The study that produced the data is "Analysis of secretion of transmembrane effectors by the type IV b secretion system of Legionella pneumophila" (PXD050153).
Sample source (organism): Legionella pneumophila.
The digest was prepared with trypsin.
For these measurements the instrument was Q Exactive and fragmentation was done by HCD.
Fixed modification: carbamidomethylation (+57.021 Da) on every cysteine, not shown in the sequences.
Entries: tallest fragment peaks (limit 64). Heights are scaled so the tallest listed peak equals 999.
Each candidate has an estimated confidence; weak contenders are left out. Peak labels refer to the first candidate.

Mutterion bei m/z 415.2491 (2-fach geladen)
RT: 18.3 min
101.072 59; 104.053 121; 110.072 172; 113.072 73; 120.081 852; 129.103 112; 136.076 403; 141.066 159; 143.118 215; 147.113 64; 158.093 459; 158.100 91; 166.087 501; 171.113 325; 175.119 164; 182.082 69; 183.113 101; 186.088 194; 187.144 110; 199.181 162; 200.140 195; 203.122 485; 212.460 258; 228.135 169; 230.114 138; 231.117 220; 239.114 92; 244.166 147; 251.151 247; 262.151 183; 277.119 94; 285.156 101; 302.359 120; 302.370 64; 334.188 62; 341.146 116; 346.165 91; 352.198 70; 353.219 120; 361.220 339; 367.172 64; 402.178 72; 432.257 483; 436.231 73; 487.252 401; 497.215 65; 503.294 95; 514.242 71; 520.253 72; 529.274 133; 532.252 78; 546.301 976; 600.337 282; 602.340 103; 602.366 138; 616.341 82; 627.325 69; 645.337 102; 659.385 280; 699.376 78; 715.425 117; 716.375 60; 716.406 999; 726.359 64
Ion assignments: y7 (716.406), y5 (546.301), y4 (432.257), y1-NH3 (158.093), y3 (361.220), b2 (171.113), y6 (659.385), a2 (143.118), y2 (262.151), y1 (175.119), y5-NH3 (529.274), GLN internal (285.156), y7-NH3 (699.376)
Sequence: LGLNAVSR - 99%
Mods: none | Monoisotopic mass: 828.4818 Da | Explained intensity: 37% | Backbone bonds with an ion: 7 of 7 | Taxon: Legionella pneumophila | Precursor neutral mass: 828.484 Da | Specificity: one end was not made by the enzyme